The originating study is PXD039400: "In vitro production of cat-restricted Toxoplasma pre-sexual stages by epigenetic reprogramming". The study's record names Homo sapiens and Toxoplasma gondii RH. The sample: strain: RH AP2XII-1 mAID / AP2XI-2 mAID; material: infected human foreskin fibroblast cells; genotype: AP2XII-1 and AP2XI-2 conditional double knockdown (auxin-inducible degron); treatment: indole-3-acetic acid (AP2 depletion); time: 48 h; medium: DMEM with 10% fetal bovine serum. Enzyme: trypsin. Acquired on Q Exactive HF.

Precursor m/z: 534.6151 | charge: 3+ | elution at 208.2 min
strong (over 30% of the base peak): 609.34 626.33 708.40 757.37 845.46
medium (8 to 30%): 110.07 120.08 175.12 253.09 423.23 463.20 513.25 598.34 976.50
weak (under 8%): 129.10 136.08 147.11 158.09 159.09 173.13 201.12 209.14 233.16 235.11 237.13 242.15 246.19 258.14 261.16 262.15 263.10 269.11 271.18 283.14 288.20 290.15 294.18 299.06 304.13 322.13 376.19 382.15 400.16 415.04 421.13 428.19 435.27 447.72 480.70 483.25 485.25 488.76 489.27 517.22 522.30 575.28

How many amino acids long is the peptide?
13 residues in total.

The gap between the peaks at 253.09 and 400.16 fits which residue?
Difference 147.07, in line with phenylalanine (F) (residue mass 147.07).

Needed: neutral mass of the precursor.
The value is 1600.823 Da, the product of (m/z − 1.00728) and 3.

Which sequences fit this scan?
HDFLLMHVSSFIR 99%

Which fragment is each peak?
110.07 [Imm-H], 120.08 [Imm-F], 158.09 [y1-NH3+], 175.12 [y1+], 209.14 [internal-HV-CO], 233.16 [internal-FL-CO], 235.11 [internal-SF], 237.13 [internal-HV], 253.09 [b2+], 261.16 [internal-FL], 263.10 [internal-DF], 269.11 [internal-MH], 271.18 [y2-NH3+], 288.20 [y2+], 376.19 [internal-DFL], 382.15 [b3-H2O+], 400.16 [b3+], 423.23 [y7++], 435.27 [y3+], 447.72 [b7++], 485.25 [a4+], 489.27 [internal-DFLL], 513.25 [b4+], 522.30 [y4+], 575.28 [b10-H2O++], 598.34 [a5+], 609.34 [y5+], 626.33 [b5+], 708.40 [y6+], 757.37 [b6+], 845.46 [y7+], 976.50 [y8+]

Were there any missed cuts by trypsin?
No missed cleavages.

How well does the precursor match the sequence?
The m/z should be 534.6134 in theory, so the error is +3.2 ppm.

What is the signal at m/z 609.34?
m/z 609.34: y5+, the last 5 residues (SSFIR), charge 1+.